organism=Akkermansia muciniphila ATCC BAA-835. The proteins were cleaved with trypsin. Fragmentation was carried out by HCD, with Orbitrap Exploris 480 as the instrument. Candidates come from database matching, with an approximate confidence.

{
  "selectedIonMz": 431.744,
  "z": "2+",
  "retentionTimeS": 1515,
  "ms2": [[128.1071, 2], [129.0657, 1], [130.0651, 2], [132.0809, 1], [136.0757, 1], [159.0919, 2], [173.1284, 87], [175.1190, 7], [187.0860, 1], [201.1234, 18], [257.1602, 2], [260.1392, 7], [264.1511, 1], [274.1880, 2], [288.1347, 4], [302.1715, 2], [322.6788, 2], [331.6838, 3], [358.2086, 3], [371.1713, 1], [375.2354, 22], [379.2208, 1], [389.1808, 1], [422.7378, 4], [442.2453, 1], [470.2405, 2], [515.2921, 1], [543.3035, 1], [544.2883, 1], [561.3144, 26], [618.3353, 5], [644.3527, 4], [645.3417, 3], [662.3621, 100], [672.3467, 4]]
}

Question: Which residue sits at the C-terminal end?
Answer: R, arginine.

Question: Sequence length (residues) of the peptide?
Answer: Residues: 7.

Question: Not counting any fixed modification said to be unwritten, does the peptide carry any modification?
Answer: No, nothing to report.

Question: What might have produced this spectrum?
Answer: SITWTVR
Assignment confidence: 0.99

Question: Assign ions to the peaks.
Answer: {"662.36": "y5", "173.13": "a2", "561.31": "y4", "375.24": "y3", "201.12": "b2", "175.12": "y1", "260.14": "internal TW-CO", "288.13": "internal TW", "644.35": "y5-H2O", "422.74": "parent-H2O^2", "358.21": "y3-NH3", "331.68": "y5^2", "645.34": "y5-NH3", "274.19": "y2", "302.17": "b3", "322.68": "y5-H2O^2", "159.09": "Imm-W", "470.24": "b4-H2O", "257.16": "y2-NH3", "389.18": "internal TWT", "544.29": "y4-NH3", "379.22": "y6-H2O^2", "543.30": "y4-H2O", "371.17": "internal TWT-H2O"}

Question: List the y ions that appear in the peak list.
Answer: y1, y2, y3, y4 and y5.

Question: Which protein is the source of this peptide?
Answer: Aldose 1-epimerase (Amuc_1309, B2URP8), residues 313 to 319.